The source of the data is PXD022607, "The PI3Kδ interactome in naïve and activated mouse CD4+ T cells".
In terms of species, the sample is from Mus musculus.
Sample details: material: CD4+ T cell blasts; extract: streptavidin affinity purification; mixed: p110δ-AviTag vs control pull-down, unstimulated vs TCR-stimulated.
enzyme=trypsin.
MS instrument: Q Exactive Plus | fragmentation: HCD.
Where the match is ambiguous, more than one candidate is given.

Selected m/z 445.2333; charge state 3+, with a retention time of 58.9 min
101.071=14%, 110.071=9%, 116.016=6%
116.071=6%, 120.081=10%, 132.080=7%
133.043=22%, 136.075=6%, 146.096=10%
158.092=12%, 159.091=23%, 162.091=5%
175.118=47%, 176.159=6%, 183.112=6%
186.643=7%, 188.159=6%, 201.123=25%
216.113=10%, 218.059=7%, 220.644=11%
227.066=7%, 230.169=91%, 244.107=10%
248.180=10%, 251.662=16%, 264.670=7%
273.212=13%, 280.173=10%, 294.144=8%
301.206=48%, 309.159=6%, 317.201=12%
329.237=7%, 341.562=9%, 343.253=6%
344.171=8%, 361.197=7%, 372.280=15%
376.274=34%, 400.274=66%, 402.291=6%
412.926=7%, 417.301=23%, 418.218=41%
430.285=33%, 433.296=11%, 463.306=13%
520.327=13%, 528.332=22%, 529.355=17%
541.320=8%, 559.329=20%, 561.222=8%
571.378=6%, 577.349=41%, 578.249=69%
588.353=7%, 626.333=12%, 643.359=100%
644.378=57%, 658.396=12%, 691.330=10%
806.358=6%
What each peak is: 175.118: y1 +R | 361.197: y2 +W | 418.218: y3 +G | 578.249: y4 +C[Carbamidomethyl] | 691.330: y5 +L | 806.358: y6 +D | 301.206: b1 +[TMT6plex]-A | 400.274: b2 +V | 528.332: b3 +Q | 643.359: b4 +D | 158.092: y1-17 | 344.171: y2-17 | 561.222: y4-17 | 626.333: b4-17 | 273.212: a1 | 372.280: a2 | 216.113: int GW-28 | 218.059: int C[Carbamidomethyl]G | 244.107: int GW | 101.071: Q immonium | 133.043: C(cam) immonium | 159.091: W immonium | 230.169: cleaved tag
Peptide call: [TMT6plex]-AVQDLC[Carbamidomethyl]GWR
Assignment confidence: 99%
Formula: C55[13C]4H93N16[15N]O16S
Calculated monoisotopic mass: 1332.6811 Da
Mass error: -2.3 ppm
Share of listed intensity explained: 56%
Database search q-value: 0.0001
Protein: Protein RCC2 (Rcc2, Q8BK67)
Taxon: Mus musculus
Precursor neutral mass: 1332.678 Da